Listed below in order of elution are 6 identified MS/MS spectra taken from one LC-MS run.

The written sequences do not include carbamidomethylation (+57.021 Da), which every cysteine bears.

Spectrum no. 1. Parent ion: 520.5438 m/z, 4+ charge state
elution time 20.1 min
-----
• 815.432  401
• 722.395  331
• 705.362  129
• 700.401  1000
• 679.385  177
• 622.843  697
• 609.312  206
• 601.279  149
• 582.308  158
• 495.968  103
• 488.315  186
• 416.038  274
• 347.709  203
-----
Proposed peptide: KHQSQIITSLKDPDISIR
Confidence: 0.90
Lower-ranked matches: -
PTMs: none | Calculated mass: 2078.1484 Da | Matched intensity: 78% | Bond coverage: 6 of 17 | Measured neutral mass: 2078.146 Da | Order taken from the database: K1-Q5, T8-K11, P13-D14, I15-R18
Peaks accounted for:
- y4, 488.32
- b5, 609.31
- y11++, 622.84
- y12++, 679.39
- y6, 700.40
- b6-NH3, 705.36
- b6, 722.40
- y7, 815.43

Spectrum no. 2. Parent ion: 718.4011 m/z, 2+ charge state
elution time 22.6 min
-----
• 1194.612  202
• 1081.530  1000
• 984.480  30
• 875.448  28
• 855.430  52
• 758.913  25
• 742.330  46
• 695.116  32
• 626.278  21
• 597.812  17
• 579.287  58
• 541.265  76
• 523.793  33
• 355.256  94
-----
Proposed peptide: KIIPELYPYGSR
Confidence: 0.90
Lower-ranked matches: -
PTMs: none | Calculated mass: 1434.7871 Da | Matched intensity: 84% | Bond coverage: 5 of 11 | Measured neutral mass: 1434.788 Da | Order taken from the database: K1-I2, L6-Y7, P8-R12
Peaks accounted for:
- y9++, 541.27
- y5, 579.29
- y10++, 597.81
- y7, 855.43
- y8, 984.48
- y9, 1081.53
- y10, 1194.61

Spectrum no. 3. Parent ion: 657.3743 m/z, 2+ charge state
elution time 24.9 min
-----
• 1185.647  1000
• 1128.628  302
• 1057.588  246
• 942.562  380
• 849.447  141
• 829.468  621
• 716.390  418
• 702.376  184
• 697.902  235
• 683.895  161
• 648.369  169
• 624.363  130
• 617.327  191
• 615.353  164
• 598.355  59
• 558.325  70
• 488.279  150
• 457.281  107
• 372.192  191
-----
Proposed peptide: KGADILVEALER
Confidence: 0.99
Lower-ranked matches: -
PTMs: none | Calculated mass: 1312.7351 Da | Matched intensity: 76% | Bond coverage: 8 of 11 | Measured neutral mass: 1312.734 Da | Order taken from the database: A9-R12
Peaks accounted for:
- b4, 372.19
- y4, 488.28
- b6, 598.36
- y5, 617.33
- parent-H2O++, 648.37
- y6, 716.39
- y7, 829.47
- y8, 942.56
- y9, 1057.59
- y10, 1128.63
- y11, 1185.65

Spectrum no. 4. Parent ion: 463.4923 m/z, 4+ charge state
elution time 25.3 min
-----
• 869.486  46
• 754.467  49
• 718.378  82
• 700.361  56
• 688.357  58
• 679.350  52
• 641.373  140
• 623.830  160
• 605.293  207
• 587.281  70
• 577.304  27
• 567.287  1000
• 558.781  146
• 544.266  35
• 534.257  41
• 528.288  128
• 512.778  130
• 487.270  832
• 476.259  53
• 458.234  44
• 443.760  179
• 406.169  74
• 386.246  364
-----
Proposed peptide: AKFEELCSDLLDRVR
Confidence: 0.90
Lower-ranked matches: -
PTMs: only the fixed ones | Calculated mass: 1849.9356 Da | Matched intensity: 93% | Bond coverage: 6 of 14 | Measured neutral mass: 1849.940 Da | Order taken from the database: A1-E4, L10-R15
Peaks accounted for:
- y6++, 386.25
- y7++, 443.76
- b4-H2O, 458.23
- b4, 476.26
- y8++, 487.27
- y4-NH3, 528.29
- KFEE internal, 534.26
- y9-NH3++, 558.78
- y9++, 567.29
- b5-H2O, 587.28
- b5, 605.29
- y10++, 623.83
- y5-NH3, 641.37
- y11-H2O++, 679.35
- y11++, 688.36
- b6-H2O, 700.36
- b6, 718.38
- y6-NH3, 754.47
- y7-NH3, 869.49

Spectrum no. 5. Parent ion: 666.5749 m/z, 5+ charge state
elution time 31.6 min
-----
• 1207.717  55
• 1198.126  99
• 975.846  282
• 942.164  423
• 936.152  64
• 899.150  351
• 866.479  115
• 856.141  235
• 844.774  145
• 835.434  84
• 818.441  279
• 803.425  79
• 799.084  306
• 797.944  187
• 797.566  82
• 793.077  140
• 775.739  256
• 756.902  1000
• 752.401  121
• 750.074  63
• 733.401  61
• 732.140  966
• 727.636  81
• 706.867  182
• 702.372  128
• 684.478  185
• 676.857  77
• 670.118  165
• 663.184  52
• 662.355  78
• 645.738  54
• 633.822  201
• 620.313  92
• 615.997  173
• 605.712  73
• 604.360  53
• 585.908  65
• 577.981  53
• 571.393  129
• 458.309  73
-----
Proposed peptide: RVLELSLEEARQLGHNYIGSEHLLLGLLR
Confidence: 0.90
Lower-ranked matches: -
PTMs: none | Calculated mass: 3327.8415 Da | Matched intensity: 23% | Bond coverage: 9 of 28 | Measured neutral mass: 3327.838 Da | Order taken from the database: R1-G14, Y17-I18, G19-E21, G26-R29
Peaks accounted for:
- y4, 458.31
- y5, 571.39
- b15+++, 577.98
- y11++, 604.36
- b16+++, 616.00
- y6, 684.48
- y7, 797.57
- b14++, 797.94
- b21+++, 799.08
- b22+++, 844.77
- b15++, 866.48
- b21++, 1198.13
- y11, 1207.72

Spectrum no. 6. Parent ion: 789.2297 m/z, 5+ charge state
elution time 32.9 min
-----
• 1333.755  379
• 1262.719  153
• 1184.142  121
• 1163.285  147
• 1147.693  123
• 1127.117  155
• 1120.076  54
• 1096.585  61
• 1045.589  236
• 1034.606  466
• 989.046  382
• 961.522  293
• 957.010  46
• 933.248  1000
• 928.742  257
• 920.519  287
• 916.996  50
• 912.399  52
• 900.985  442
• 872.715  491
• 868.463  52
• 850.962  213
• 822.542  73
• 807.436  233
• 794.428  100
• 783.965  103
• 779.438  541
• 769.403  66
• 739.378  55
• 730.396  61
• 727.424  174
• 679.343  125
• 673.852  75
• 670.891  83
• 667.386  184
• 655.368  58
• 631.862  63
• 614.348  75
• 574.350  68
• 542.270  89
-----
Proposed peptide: VLELSLEEARQLGHNYIGSEHLLLGLLREGEGVAAR
Confidence: 0.90
Lower-ranked matches: -
PTMs: none | Calculated mass: 3941.1123 Da | Matched intensity: 28% | Bond coverage: 11 of 35 | Measured neutral mass: 3941.112 Da | Order taken from the database: V1-L4, S5-L6, E7-H14, G18-E20, G25-R36
Peaks accounted for:
- y12++, 614.35
- y13++, 670.89
- y14++, 727.42
- b14-H2O++, 779.44
- y15++, 783.97
- y19++, 989.05
- y20++, 1045.59
- y30+++, 1096.59
- b20++, 1120.08
- y21++, 1127.12
- y32+++, 1163.29
- y22++, 1184.14
Another precursor seems to contribute: EIADILLKEVFER, charge 2, m/z 787.94; its peaks: b6 655.37, y5 679.34, y6 807.44, y7 920.52

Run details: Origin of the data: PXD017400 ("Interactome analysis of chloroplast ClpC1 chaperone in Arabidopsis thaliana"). Sample: Arabidopsis thaliana. Strep-Tactin XT affinity purification, SDS-PAGE, 6 gel slices per lane, in-gel trypsin digestion, nanoLC C18 100 min gradient, Q Exactive data-dependent MS/MS. Sample details: material: rosette leaf, StrepTactin affinity eluate. Cleaved with trypsin. The data come from Q Exactive.